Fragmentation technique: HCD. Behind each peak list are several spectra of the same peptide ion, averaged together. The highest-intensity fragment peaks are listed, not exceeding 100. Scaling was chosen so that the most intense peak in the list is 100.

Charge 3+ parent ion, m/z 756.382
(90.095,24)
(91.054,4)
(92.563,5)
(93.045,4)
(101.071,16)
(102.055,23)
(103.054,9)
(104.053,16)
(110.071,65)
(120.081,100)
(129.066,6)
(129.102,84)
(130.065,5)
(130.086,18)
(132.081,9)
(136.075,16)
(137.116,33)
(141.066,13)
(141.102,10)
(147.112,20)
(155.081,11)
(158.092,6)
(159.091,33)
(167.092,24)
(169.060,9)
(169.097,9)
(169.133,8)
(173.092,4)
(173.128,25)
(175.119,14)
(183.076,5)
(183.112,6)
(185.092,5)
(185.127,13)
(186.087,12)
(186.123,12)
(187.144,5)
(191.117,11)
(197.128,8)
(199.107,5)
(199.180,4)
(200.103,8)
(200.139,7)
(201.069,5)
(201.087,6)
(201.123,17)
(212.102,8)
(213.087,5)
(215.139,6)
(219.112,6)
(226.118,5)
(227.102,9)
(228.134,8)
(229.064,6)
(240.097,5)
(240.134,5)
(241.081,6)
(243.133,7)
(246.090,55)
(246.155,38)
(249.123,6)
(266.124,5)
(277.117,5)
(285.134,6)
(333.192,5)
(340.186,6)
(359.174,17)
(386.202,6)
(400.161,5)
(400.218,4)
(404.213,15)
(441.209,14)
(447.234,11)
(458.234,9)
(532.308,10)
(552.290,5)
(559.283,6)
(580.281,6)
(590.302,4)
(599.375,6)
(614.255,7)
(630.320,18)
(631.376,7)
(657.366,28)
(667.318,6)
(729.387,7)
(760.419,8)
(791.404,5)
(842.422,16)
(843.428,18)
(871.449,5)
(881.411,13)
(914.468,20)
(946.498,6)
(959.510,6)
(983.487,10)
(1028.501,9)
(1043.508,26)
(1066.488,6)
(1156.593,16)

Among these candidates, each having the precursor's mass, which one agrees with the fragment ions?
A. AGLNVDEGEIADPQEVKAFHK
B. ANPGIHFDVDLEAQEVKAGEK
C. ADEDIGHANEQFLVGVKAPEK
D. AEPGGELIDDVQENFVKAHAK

B, ANPGIHFDVDLEAQEVKAGEK. The b and y ions that match come to 2 for A, 10 for B, 1 for C and 2 for D.

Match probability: 0.99
Ion assignments:
m/z 147.112: y1
m/z 167.092: y3++
m/z 404.213: y4
m/z 532.308: y5
m/z 631.376: y6
m/z 760.419: y7
m/z 959.510: y9
m/z 186.087: b2
m/z 590.302: b6
m/z 1066.488: b10
m/z 129.102: y1-H2O
m/z 130.086: y1-NH3
m/z 386.202: y4-H2O
m/z 871.449: y8-NH3
m/z 169.060: b2-NH3
m/z 158.092: a2
m/z 400.161: int. HFD
m/z 552.290: int. PGIHF
m/z 667.318: int. PGIHFD
m/z 101.071: Imm-Q
m/z 102.055: Imm-E
m/z 110.071: Imm-H
m/z 120.081: Imm-F